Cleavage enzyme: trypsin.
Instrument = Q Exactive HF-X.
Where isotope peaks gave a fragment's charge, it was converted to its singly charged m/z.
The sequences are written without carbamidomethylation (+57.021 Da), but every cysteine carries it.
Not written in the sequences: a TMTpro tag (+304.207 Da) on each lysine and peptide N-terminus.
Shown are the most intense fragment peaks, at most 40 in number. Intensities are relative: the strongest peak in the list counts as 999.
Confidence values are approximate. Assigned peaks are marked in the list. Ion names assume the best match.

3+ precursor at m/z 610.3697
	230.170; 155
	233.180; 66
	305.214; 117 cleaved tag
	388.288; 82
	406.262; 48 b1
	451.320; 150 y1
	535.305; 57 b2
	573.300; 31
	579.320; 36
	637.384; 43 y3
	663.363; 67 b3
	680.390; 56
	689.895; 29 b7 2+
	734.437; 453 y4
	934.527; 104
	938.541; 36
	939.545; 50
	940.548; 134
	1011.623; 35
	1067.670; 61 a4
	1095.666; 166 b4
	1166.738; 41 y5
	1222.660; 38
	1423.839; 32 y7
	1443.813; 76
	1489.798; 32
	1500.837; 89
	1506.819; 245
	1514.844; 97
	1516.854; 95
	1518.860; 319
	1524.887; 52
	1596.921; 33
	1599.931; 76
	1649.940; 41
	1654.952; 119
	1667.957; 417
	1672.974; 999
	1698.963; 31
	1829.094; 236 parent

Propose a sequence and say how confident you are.
TEQKPGEK
ID confidence: almost certain, 99%

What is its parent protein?
Heterogeneous nuclear ribonucleoprotein U (HNRNPU, A0A9F2QZT4), residues 206 to 213.

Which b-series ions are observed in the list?
b1, b2, b3, b4 and b7.

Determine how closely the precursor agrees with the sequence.
The calculated m/z is 610.3698, so the error is -0.2 ppm.

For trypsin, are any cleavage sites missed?
No missed cleavages.